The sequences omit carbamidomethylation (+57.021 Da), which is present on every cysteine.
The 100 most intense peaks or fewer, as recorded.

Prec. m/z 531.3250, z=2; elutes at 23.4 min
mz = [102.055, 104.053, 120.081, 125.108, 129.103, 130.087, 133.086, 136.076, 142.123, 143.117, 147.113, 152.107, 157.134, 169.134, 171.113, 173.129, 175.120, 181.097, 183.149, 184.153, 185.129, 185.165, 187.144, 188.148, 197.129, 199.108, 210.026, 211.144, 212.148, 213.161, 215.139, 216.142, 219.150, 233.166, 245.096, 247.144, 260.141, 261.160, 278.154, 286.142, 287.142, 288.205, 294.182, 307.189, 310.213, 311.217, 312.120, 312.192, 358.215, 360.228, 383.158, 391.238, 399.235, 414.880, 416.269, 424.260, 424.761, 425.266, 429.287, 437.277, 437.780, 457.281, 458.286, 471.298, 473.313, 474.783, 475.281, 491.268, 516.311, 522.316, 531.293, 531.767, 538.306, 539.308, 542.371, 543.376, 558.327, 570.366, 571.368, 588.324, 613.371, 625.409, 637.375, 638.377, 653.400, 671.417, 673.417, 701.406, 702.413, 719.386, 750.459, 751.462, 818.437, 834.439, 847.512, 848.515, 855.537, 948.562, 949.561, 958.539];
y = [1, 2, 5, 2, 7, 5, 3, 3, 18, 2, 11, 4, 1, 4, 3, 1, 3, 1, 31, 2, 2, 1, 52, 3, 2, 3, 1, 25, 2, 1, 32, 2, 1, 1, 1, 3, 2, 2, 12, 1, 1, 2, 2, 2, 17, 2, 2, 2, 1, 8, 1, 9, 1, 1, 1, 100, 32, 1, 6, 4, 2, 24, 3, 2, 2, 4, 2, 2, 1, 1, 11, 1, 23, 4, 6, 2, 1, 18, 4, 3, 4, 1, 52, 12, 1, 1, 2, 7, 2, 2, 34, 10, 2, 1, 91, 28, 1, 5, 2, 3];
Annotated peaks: {"104.053": "Imm-M", "120.081": "Imm-F", "129.103": "y(1)-H2O", "130.087": "y(1)-NH3", "147.113": "y(1)", "171.113": "int. TP-CO", "181.097": "int. TP-H2O", "183.149": "int. PL-CO", "184.153": "int. PL-CO isotope", "185.165": "int. LV-CO", "187.144": "a(2)", "188.148": "a(2) isotope", "197.129": "b(2)-H2O", "199.108": "int. TP", "211.144": "int. PL", "212.148": "int. PL isotope", "213.161": "int. LV", "215.139": "b(2)", "216.142": "b(2) isotope", "219.150": "int. VF-CO", "233.166": "int. FI-CO", "247.144": "int. VF", "260.141": "y(2)-H2O", "261.160": "int. FI", "278.154": "y(2)", "294.182": "b(3)-H2O", "310.213": "int. PLV", "311.217": "int. PLV isotope", "312.192": "b(3)", "360.228": "int. LVF", "391.238": "y(3)", "424.260": "y(7)++", "424.761": "y(7)++ isotope", "425.266": "y(7)++ 2nd isotope", "457.281": "int. PLVF", "458.286": "int. PLVF isotope", "473.313": "int. LVFI", "474.783": "y(8)++", "475.281": "y(8)++ isotope", "491.268": "int. VFIM", "522.316": "p-H2O++", "538.306": "y(4)", "539.308": "y(4) isotope", "570.366": "int. PLVFI", "571.368": "int. PLVFI isotope", "637.375": "y(5)", "638.377": "y(5) isotope", "653.400": "b(6)-H2O", "671.417": "b(6)", "701.406": "int. PLVFIM", "702.413": "int. PLVFIM isotope", "750.459": "y(6)", "751.462": "y(6) isotope", "847.512": "y(7)", "848.515": "y(7) isotope", "948.562": "y(8)", "949.561": "y(8) isotope"}
Sequences that fit:
1. ITPLVFIMK (secure, 99%)
Modified residues: none; Elemental formula: C52H88N10O11S; Monoisotopic mass: 1060.6355 Da; Mass error: -0.0 ppm; Matched intensity: 86%; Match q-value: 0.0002; Source protein: Acetyltransferase component of pyruvate dehydrogenase complex (VC_2413, Q9KPF5); Protein positions: 462-470; Protein's organism: Vibrio cholerae

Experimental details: Sample species: Vibrio cholerae O1 biovar El Tor str. N16961. Sample details: strain: N16961; material: membrane fraction; fraction: gel band 10. The protease used was trypsin. Instrument | Orbitrap Fusion Lumos.